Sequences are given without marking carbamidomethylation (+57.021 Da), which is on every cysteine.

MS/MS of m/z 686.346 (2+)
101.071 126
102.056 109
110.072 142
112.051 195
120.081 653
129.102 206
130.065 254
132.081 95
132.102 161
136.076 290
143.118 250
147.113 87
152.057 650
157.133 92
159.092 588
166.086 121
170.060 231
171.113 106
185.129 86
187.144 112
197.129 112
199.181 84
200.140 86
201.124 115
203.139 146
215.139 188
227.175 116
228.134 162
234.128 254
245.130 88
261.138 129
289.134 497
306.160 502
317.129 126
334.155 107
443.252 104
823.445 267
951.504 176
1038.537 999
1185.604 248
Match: WFSQGSRPFIF
Reliability: 0.99
PTMs: none
Theoretical neutral mass: 1370.6772 Da
Order not fixed by the main ion series: G5-I10
Labelled peaks: 101.071 -> imm. Q, 120.081 -> imm. F, 159.092 -> imm. W, 166.086 -> y1, 245.130 -> int(PF), 306.160 -> a2, 334.155 -> b2, 823.445 -> y7, 951.504 -> y8, 1038.537 -> y9, 1185.604 -> y10

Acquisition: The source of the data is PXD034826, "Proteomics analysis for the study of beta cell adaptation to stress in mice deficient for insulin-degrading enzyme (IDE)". The sample was taken from Mus musculus. The sample: strain: NOD; material: pancreatic islets. Proteins were proteolysed with trypsin. Instrument | timsTOF. Fragment m/z values are singly charged equivalents where a charge could be assigned, and as recorded otherwise.